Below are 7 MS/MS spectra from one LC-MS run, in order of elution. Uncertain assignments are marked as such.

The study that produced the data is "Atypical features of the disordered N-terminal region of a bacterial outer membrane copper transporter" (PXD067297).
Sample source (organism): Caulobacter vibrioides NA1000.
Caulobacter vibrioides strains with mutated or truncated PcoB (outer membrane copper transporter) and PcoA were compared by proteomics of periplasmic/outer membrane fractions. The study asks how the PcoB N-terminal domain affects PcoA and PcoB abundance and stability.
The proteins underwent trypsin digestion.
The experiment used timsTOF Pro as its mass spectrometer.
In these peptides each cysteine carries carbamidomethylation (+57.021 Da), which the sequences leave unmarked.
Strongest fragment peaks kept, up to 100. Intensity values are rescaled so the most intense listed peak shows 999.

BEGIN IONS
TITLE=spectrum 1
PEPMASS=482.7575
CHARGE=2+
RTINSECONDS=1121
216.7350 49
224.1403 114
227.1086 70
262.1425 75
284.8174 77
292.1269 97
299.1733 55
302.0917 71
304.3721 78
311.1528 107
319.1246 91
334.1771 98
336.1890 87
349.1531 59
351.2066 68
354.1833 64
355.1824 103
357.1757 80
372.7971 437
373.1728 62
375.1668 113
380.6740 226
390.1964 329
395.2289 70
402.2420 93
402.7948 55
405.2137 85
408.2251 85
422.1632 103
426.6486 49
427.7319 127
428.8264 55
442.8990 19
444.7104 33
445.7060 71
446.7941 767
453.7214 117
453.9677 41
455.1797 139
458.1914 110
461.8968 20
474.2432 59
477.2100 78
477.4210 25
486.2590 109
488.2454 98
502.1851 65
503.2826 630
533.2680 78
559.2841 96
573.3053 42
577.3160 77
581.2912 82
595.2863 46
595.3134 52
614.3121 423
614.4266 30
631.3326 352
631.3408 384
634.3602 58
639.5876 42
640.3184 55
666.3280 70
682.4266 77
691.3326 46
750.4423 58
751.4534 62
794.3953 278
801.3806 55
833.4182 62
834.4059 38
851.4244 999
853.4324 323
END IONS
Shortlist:
1. LGYQIQDK: 99%
Molecular formula: C43H69N11O14
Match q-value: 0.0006
Protein match: TonB-dependent receptor (CCNA_01869, A0A0H3C7M0)
Residues whose order the peaks leave open: D7-K8
Ions assigned:
y2	262.1425
y3	390.1964
y4	503.2826
y5	631.3408
y6	794.3953
y7	851.4244
b3	334.1771
y3-NH3	373.1728
y4-NH3	486.2590
y5-NH3	614.3121
y7-H2O	833.4182
y7-NH3	834.4059
b7-NH3	801.3806
precursor-NH3^2	474.2432
int GYQ	349.1531
int IQD	357.1757
int YQI	405.2137
int YQIQ	533.2680

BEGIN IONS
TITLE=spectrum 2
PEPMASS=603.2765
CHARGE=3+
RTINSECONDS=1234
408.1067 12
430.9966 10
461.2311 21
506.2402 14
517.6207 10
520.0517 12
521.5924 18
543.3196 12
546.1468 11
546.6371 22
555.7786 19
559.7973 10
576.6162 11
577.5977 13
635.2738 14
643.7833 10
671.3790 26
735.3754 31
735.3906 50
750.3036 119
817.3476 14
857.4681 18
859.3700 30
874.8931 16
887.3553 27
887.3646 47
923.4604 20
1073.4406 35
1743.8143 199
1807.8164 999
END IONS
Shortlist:
1. RYADEDHWGAM(ox)TALR: 90%
Molecular formula: C77H114N24O25S
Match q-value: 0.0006
Protein match: TonB-dependent receptor (CCNA_01859, A0A0H3C8C8)
Residues whose order the peaks leave open: R1-D4, G9-L14
Ions assigned:
y7	735.3754
y8^2	461.2311
b4	506.2402
b5	635.2738
b6	750.3036
b7	887.3646
b8	1073.4406
b14^2	817.3476
y5-CH4SO	543.3196
y7-CH4SO	671.3790
a7	859.3700
precursor	1807.8164

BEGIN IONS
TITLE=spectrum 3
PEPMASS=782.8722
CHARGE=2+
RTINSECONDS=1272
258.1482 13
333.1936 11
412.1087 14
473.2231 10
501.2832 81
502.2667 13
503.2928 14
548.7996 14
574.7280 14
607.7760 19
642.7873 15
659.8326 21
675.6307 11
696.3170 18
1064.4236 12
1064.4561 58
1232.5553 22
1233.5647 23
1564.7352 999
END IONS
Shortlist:
1. LGSEGDYARDPAWK: 60%
Ions assigned:
y2	333.1936
y4	501.2832
b3	258.1482
b10	1064.4561
b12	1232.5553
b12-H2O^2	607.7760
precursor	1564.7352
b12+i	1233.5647

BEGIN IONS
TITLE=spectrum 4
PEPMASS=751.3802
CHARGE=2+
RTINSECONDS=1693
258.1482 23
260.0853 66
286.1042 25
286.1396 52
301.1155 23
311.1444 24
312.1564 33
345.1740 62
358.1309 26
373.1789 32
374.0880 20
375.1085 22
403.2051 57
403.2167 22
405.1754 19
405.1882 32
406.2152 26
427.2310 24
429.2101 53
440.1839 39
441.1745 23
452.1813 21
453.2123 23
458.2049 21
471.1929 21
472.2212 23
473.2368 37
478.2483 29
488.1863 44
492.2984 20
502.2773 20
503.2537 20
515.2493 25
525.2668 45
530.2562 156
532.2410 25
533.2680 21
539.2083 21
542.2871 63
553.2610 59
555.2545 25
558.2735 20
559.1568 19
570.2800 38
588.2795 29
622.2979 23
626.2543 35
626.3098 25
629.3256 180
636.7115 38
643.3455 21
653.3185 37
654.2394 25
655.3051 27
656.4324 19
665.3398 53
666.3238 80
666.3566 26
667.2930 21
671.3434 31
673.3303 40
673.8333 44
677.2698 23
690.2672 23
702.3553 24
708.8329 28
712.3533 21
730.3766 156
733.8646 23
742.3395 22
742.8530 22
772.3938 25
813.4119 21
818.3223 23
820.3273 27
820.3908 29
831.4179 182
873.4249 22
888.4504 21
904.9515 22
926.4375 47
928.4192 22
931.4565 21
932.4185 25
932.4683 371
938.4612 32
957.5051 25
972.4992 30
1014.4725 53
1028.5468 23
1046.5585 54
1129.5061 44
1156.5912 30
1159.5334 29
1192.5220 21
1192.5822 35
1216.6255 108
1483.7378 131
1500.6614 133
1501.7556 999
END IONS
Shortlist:
1. VGEGNLTTTVGYYK: 99%
Molecular formula: C67H104N16O23
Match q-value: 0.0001
Protein match: TonB-dependent receptor (CCNA_03248, A0A0H3CB68)
Residues whose order the peaks leave open: V1-G2, G4-L6, Y13-K14
Ions assigned:
y3	473.2368
y4	530.2562
y5	629.3256
y6	730.3766
y7	831.4179
y8	932.4683
y11	1216.6255
y12^2	673.3303
b3	286.1396
b6	570.2800
b7	671.3434
b8	772.3938
b9	873.4249
b10	972.4992
b12	1192.5822
y6-H2O	712.3533
y7-H2O	813.4119
y9-NH3	1028.5468
b5-NH3	440.1839
b6-NH3	553.2610
b7-H2O	653.3185
a3	258.1482
a6	542.2871
precursor-NH3^2	742.8530
precursor	1501.7556
int EGN	301.1155
int TTTV	403.2167
y12^2+i	673.8333

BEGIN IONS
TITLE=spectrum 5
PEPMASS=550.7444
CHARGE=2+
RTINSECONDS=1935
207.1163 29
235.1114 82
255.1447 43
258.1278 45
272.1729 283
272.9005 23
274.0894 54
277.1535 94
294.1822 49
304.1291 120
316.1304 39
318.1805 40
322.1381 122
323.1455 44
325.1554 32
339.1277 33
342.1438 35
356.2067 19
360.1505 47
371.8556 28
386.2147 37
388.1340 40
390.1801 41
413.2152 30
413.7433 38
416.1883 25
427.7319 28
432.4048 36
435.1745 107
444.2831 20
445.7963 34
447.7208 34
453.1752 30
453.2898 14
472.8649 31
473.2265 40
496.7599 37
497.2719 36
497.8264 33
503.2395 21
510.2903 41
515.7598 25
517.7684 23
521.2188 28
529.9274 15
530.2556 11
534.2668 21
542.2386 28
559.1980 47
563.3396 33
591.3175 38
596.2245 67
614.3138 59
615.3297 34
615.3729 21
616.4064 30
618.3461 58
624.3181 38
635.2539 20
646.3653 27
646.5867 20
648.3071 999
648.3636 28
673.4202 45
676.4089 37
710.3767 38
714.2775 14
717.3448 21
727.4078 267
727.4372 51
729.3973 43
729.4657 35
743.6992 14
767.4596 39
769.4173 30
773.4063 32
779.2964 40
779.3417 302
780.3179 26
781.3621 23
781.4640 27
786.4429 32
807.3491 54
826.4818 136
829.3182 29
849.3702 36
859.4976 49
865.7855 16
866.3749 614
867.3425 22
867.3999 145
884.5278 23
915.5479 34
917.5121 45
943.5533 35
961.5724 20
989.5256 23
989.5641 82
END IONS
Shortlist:
1. SFSMGGFDPR: 99%
Molecular formula: C48H69N13O15S
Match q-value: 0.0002
Protein match: Oxacillin resistance-associated protein fmtC (CCNA_02127, A0A0H3C9V2)
Residues whose order the peaks leave open: S1-F2, P9-R10
Ions assigned:
y2	272.1729
y4	534.2668
y6	648.3071
y7	779.3417
y7^2	390.1801
y8	866.3749
b2	235.1114
b3	322.1381
b4	453.1752
b7	714.2775
b8	829.3182
y2-NH3	255.1447
y8-NH3	849.3702
b3-H2O	304.1291
b4-H2O	435.1745
a2	207.1163
precursor-NH3^2	542.2386

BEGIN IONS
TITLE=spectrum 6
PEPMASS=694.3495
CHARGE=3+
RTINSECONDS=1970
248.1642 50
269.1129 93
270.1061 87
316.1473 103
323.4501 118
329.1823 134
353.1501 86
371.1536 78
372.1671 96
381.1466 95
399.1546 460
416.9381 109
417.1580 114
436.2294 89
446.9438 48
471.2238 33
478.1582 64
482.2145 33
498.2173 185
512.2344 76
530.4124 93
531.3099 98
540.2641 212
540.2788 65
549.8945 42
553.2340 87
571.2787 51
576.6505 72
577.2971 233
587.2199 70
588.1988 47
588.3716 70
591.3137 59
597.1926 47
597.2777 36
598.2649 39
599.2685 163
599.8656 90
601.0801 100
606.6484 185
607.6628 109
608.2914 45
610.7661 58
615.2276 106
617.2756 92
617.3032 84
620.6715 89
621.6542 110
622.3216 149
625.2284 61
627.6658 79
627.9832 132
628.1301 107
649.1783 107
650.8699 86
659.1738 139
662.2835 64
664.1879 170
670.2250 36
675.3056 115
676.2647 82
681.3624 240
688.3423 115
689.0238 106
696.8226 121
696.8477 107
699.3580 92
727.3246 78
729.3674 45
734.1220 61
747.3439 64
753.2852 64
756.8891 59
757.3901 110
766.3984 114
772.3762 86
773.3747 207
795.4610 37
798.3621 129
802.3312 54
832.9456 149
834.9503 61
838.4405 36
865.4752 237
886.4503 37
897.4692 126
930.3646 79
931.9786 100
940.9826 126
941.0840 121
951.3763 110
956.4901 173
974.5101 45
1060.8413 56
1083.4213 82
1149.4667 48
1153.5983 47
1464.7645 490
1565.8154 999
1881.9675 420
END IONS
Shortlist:
1. EASEVTQALDQAGIKYETK: 90%
Molecular formula: C89H145N23O34
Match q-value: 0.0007
Protein match: Flagellar M-ring protein (fliF, Q04954)
Residues whose order the peaks leave open: E1-A2, Q7-K15, Y16-E17, T18-K19
Ions assigned:
y2	248.1642
y4	540.2641
y13	1464.7645
y14	1565.8154
y15^2	832.9456
y16^2	897.4692
y17^2	940.9826
b4	417.1580
b6	617.2756
y17-H2O^2	931.9786
b3-H2O	270.1061
b4-H2O	399.1546
b5-H2O	498.2173
b6-H2O	599.2685
b7-H2O	727.3246
b8-H2O	798.3621
precursor-H2O^3	688.3423
int SEV	316.1473
int VTQ	329.1823

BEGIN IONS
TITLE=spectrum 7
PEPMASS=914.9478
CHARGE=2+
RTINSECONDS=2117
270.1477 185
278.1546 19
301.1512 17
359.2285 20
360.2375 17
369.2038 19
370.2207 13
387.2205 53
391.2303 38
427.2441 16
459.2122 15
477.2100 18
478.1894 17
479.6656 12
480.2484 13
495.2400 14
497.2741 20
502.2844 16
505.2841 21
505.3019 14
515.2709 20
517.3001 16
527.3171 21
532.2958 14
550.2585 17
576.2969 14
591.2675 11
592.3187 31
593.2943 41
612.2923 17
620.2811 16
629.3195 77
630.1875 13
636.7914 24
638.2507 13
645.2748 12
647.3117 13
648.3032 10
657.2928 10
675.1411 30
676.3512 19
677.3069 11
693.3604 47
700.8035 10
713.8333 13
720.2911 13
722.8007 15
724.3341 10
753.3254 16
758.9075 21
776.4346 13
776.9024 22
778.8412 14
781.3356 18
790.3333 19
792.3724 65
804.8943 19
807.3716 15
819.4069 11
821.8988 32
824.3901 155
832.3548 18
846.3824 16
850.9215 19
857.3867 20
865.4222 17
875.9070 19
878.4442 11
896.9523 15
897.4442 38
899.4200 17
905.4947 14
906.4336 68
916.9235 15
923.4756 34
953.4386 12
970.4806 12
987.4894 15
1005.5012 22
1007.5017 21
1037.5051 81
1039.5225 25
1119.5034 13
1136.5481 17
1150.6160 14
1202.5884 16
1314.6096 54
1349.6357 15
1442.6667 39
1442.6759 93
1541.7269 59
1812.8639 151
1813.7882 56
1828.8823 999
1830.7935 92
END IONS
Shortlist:
1. VSTVQNYNVMTSNLMK: 99%
Molecular formula: C77H129N21O26S2
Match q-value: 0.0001
Protein match: Flagellar hook-associated protein FlgL (flgL, A0A0H3C873)
Residues whose order the peaks leave open: M15-K16
Ions assigned:
y2	278.1546
y3	391.2303
y4	505.2841
y5	592.3187
y6	693.3604
y7	824.3901
y8	923.4756
y9	1037.5051
y11	1314.6096
y12	1442.6759
y13	1541.7269
y14^2	821.8988
y15^2	865.4222
b4	387.2205
b6	629.3195
b8	906.4336
b9	1005.5012
b10	1136.5481
y7-NH3	807.3716
b3-H2O	270.1477
b5-H2O	497.2741
b6-NH3	612.2923
b9-H2O	987.4894
b10-NH3	1119.5034
a4	359.2285
precursor	1828.8823